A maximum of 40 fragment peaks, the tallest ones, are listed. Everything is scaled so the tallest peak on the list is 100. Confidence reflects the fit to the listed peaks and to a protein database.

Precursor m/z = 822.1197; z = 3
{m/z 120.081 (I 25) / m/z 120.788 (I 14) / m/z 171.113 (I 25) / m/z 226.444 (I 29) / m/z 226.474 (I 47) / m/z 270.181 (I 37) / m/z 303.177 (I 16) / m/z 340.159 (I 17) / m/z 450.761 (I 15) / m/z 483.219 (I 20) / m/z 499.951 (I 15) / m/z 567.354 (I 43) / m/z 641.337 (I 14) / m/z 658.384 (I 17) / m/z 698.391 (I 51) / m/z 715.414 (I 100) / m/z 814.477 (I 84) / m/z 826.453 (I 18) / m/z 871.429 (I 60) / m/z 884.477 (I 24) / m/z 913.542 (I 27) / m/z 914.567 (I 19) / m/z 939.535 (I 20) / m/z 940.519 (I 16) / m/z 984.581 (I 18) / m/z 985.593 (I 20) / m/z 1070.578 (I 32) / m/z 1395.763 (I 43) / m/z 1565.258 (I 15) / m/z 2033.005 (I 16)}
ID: VSPLAVQMIMPNGAAAVVGLELGAR
Confidence in the match: 90%
PTMs: none | Formula: C108H186N30O31S2 | Bond coverage: 10 of 24
Fragment matches:
y3+ 303.177
y6+ 658.384
y7+ 715.414
y8+ 814.477
y9+ 913.542
y10+ 984.581
b6+ 567.354
b8+ 826.453
b9+ 939.535
b10+ 1070.578
y7-NH3+ 698.391
internal-AV 171.113
internal-AVV 270.181
internal-PNGA 340.159
y10+ iso1 985.593

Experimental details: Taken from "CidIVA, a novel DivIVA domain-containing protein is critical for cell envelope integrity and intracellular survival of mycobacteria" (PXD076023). Conditions of this sample: organism: Mycobacterium smegmatis; material: cell lysate immunoprecipitate; treatment: anti-FLAG pull-down; time: 12 h growth. Digested with trypsin. How were the spectra acquired? On orbitrap, using HCD.